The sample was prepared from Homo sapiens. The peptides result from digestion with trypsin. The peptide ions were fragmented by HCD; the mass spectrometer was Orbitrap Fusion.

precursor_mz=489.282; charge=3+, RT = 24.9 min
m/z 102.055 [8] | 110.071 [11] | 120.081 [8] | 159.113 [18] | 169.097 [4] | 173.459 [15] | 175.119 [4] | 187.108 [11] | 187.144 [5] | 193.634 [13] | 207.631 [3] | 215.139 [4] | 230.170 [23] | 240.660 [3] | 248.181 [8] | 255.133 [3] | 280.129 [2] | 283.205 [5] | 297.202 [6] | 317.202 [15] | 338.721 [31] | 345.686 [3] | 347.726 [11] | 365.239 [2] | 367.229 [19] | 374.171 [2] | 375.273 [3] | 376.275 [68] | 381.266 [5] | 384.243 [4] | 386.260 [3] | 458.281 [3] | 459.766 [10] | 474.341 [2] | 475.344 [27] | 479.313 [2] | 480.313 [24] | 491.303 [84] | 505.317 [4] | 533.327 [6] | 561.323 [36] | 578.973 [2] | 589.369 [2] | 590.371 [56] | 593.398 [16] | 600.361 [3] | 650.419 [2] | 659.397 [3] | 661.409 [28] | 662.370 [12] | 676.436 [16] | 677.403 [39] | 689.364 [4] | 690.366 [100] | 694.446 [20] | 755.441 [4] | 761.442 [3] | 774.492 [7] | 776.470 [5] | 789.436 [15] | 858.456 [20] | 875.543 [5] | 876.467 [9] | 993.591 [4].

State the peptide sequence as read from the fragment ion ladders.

The precursor ion (m/z 489.282, charge 3+) has a neutral mass of 1464.824 Da.

Here is the y series, read from the C-terminus and starting from water plus a proton (19.018):
y1 376.275: +357.257 = K(+229.16)
y2 491.303: +115.028 = D
y3 590.371: +99.068 = V
y4 677.403: +87.032 = S
y5 776.470: +99.067 = V
From the last y ion up to MH+: 689.36 = a gap of unknown composition

From a start of one proton (1.007), the b ions read from the N-terminal end:
b1 317.202: +316.195 = S with the terminal +229.16
b3 561.323: +244.121 = a gap that could be F + P, or L/I + M
b4 690.366: +129.043 = E
b5 789.436: +99.070 = V
b6 876.467: +87.031 = S
Spacing between the final b ion and MH+ minus water: 571.35 = a gap of unknown composition

From these steps alone: (tmt)-S[244.121]EVSVDK(tmt).

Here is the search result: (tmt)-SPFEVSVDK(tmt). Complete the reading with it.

244.121: PF, 244.121 by calculation
The whole peptide comes to 1464.823 Da, against 1464.824 measured.

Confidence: very high
Assigned peaks: 690.366 b4; 491.303 y2; 376.275 y1; 590.371 y3; 677.403 y4; 561.323 b3; 230.170 whole tag; 858.456 b6-H2O; 159.113 VS-CO internal; 789.436 b5; 317.202 b1; 662.370 a4; 187.108 VS internal; 876.467 b6; 102.055 Imm-E; 120.081 Imm-F; 533.327 a3; 776.470 y5; 169.097 VS-H2O internal; 659.397 y4-H2O; 761.442 a5; 386.260 a2; 374.171 PFE internal
Likely also present: (tmt)-HLLTLADVK(tmt) (3+, m/z 489.98): 475.344 y2; 480.313 b2; 593.398 b3; 661.409 y4; 694.446 b4; 774.492 y5; 875.543 y6; 993.591 b7